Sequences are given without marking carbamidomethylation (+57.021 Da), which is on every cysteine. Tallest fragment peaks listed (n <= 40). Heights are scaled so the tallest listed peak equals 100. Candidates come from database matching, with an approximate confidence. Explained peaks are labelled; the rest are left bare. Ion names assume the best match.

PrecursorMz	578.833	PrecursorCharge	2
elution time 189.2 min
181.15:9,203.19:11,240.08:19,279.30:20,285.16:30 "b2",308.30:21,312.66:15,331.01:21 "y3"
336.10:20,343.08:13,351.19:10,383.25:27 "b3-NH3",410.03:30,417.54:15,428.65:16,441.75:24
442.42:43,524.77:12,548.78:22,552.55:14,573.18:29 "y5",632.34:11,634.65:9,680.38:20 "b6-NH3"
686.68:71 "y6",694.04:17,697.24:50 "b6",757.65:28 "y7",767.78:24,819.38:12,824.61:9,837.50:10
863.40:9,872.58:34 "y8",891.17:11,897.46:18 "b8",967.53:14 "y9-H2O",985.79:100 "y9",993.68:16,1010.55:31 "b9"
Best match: [Carbamyl]-QLDALLEALK
Est. probability: 85%
Competing matches: none
PTMs: carbamylation on the N-terminus; Molecular formula: C51H89N13O17; Bond coverage: 9 of 9; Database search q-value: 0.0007; Protein match: Laminin subunit beta-2 (LAMB2, P55268); Position in protein: 1662-1671; Taxon: Homo sapiens; Order taken from the database: none

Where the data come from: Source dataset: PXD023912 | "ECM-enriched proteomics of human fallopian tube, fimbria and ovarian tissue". The sample was obtained from Homo sapiens. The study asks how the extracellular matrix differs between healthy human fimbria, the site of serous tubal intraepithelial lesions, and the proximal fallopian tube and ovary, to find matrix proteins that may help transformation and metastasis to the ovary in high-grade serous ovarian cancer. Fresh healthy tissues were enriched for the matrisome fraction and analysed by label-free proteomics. The sample: material: fallopian tube (proximal); clinical group: healthy; extract: ECM-enriched fraction. enzyme=trypsin. Which instrument? Q Exactive. Fragment masses are of low resolution, good to about 0.5 m/z.